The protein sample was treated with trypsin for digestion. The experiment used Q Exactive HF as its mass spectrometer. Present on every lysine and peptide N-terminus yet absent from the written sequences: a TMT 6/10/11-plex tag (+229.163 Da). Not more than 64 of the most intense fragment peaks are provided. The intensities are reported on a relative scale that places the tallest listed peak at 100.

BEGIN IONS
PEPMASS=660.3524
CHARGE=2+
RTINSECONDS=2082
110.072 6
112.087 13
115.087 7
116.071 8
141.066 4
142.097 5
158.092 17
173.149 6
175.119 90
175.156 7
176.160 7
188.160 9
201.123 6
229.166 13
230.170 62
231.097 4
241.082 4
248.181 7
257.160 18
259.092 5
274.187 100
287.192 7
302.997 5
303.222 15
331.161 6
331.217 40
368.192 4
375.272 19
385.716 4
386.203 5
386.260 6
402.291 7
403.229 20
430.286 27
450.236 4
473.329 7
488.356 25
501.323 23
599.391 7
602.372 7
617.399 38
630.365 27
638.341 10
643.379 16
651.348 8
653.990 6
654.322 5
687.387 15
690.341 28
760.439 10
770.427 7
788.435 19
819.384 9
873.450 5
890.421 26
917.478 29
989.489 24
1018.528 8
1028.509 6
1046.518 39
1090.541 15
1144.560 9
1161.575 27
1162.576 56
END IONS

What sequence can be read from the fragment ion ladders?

For precursor m/z 660.3524 and charge 2+: neutral mass 1318.690 Da.

y ladder as read from the C-terminus, with water plus a proton (19.018) as the base:
y1 175.119: +156.101 = R
y2 274.187: +99.068 = V
y3 403.229: +129.042 = E
y(n) 690.341: +287.112 = maybe T + W; order not shown
y(n) 819.384: +129.043 = E
y(n) 890.421: +71.037 = A
y(n) 989.489: +99.068 = V
The gap from the last y ion to the whole peptide (MH+) is 330.21, which corresponds to T with the terminal +229.16

We read the b series from the N-terminus, starting from a proton (1.007):
b1 331.217: +330.210 = T with the terminal +229.16
b2 430.286: +99.069 = V
b3 501.323: +71.037 = A
b4 630.365: +129.042 = E
b5 687.387: +57.022 = G
b6 788.435: +101.048 = T
b7 917.478: +129.043 = E
b8 1046.518: +129.040 = E
The last b ion falls 255.17 short of MH+ minus water, which corresponds to maybe R + V; order not shown

TVAEGTEEVR, calculated mass 1318.693 Da, is the peptide that was matched.

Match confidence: 99%
Assignments: 175.12 is y1, 274.19 is y2, 403.23 is y3, 690.34 is y6, 819.38 is y7, 890.42 is y8, 989.49 is y9, 331.22 is b1, 430.29 is b2, 501.32 is b3, 630.37 is b4, 687.39 is b5, 788.44 is b6, 917.48 is b7, 1046.52 is b8, 158.09 is y1-NH3, 257.16 is y2-NH3, 386.20 is y3-NH3, 770.43 is b6-H2O, 1028.51 is b8-H2O, 303.22 is a1, 402.29 is a2, 473.33 is a3, 602.37 is a4, 760.44 is a6, 1018.53 is a8, 651.35 is precursor-H2O²⁺, 231.10 is int. TE, 241.08 is int. EE-H2O, 259.09 is int. EE, 112.09 is imm(R-NH3), 230.17 is cleaved tag